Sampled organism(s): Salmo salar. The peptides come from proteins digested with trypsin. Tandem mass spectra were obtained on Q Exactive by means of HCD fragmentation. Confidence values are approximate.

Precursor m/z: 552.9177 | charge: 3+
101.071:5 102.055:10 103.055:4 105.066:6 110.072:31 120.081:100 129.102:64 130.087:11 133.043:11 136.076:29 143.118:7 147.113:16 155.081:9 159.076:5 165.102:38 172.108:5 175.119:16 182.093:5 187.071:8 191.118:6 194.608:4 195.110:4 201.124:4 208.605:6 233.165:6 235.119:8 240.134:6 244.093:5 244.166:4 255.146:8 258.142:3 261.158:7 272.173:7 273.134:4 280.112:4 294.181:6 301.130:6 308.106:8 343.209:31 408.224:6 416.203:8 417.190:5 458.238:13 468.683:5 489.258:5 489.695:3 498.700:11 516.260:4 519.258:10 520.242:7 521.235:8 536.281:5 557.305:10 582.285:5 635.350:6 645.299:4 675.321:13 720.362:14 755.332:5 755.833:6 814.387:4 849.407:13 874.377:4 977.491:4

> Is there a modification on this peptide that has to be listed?
Yes, modified as follows: carbamidomethylation on C2.

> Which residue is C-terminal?
Arginine [R].

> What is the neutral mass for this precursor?
1655.731 Da, calculated as (m/z − 1.00728) × 3.

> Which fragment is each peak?
y1 at 175.119, y2 at 272.173, y3 at 343.209, y3++ at 172.108, y4 at 458.238, y5 at 557.305, y6 at 720.362, y7 at 849.407, y8 at 977.491, y8++ at 489.258, y10++ at 582.285, y12++ at 675.321, y13++ at 755.332, b2 at 308.106, y2-NH3 at 255.146, y7-H2O++ at 416.203, a2 at 280.112, int. GE-CO at 159.076, int. GE at 187.071, int. GEG at 244.093, imm(E) at 102.055, imm(F) at 120.081, imm(C(cam)) at 133.043, imm(Y) at 136.076, y13++ iso1 at 755.833

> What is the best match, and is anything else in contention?
FC(cam)GEGEKEYVDAPR
Confidence in the match: confident, 99%
Other contenders: -

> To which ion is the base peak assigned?
The peak at m/z 120.081 is imm(F): the immonium ion of phenylalanine.